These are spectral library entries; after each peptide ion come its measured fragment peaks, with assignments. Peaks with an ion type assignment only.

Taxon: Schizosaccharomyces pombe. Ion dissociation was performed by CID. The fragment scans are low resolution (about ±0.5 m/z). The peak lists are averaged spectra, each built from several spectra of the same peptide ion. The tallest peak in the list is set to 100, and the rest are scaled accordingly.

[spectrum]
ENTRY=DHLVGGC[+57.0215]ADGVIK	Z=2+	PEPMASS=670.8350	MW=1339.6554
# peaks
253.10 ... 36 (b2), 348.20 ... 14 (b3-H2O), 366.20 ... 70 (b3), 416.40 ... 18 (y4), 465.30 ... 37 (b4),
613.50 ... 26 (y12^2), 662.00 ... 87 (parent-H2O^2), 762.40 ... 5 (y7), 819.30 ... 19 (y8), 820.40 ... 9 (y8 M+1),
876.40 ... 100 (y9), 877.50 ... 36 (y9 M+1), 908.40 ... 7 (b9-NH3), 925.30 ... 17 (b9), 975.50 ... 67 (y10),
976.60 ... 15 (y10 M+1), 1063.50 ... 6 (b11-H2O), 1081.50 ... 19 (b11), 1088.40 ... 40 (y11), 1194.50 ... 9 (b12)
Estimated confidence: 99%